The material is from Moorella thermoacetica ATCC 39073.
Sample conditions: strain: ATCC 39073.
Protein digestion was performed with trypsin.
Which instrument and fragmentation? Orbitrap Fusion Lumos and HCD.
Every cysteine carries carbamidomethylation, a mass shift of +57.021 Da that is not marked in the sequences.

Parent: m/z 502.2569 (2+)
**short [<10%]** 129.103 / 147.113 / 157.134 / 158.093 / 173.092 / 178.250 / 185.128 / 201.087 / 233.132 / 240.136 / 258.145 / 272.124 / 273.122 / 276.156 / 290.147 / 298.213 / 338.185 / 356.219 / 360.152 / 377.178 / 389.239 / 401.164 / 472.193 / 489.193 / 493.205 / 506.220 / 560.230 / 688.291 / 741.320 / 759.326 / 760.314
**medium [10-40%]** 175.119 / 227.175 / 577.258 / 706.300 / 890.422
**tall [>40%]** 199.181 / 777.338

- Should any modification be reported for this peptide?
  Modifications to report: none.

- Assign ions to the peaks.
  y1 +R: 175.12
y2 +D: 290.15
y3 +S: 377.18
y4 +E: 506.22
y5 +A: 577.26
y6 +E: 706.30
y7 +A: 777.34
y8 +I: 890.42
b2 +II: 227.18
b3 +A: 298.21
y1-NH3: 158.09
y2-NH3: 273.12
y3-NH3: 360.15
y4-NH3: 489.19
y5-NH3: 560.23
y6-H2O: 688.29
y7-H2O: 759.33
y7-NH3: 760.31
a2: 199.18
IA-CO internal: 157.13
AE-CO internal: 173.09
IA internal: 185.13
AE internal: 201.09
AEA internal: 272.12
AEAE internal: 401.16

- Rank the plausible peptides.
  IIAEAESDR
Reliability: 99%

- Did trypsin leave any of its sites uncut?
  Missed sites: 0.

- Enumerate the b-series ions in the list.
  b2 and b3.

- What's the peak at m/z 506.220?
  The ion at m/z 506.220 is y4, corresponding to the last 4 residues (ESDR), charge 1+.